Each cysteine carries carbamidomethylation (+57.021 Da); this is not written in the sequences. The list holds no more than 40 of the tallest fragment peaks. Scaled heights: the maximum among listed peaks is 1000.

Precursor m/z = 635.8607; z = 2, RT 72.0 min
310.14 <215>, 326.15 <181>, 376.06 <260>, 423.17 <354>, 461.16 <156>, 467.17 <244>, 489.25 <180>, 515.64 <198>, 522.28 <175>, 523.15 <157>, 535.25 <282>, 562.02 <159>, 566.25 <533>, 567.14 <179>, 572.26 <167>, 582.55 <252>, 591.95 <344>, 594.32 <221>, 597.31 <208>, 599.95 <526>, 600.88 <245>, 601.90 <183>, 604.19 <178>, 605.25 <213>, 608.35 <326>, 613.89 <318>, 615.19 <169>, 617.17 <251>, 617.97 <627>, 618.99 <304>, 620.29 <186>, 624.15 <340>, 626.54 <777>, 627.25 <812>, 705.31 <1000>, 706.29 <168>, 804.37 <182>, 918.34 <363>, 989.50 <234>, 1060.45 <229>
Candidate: [+26.0157]-IAAANVPAFVSGK
Confidence: 80%
Alternatives: other 20%
Neutral mass: 1269.707 Da
Assignments: b5 = 467.17 | b6 = 566.25 | b6 13C = 567.14 | y6 = 608.35 | p-H2O^2+ = 627.25 | y7 = 705.31 | y7 13C = 706.29 | y8 = 804.37 | y9 = 918.34 | y10 = 989.50 | y11 = 1060.45

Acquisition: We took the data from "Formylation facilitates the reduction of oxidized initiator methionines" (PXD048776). The specimen is from Escherichia coli. The sample: method: C18 nanoLC, Orbitrap Fusion Lumos, positive mode, DDA CID. The digestion used trypsin. The experiment used CID for fragmentation. Expect fragment mass errors of up to 0.5 m/z.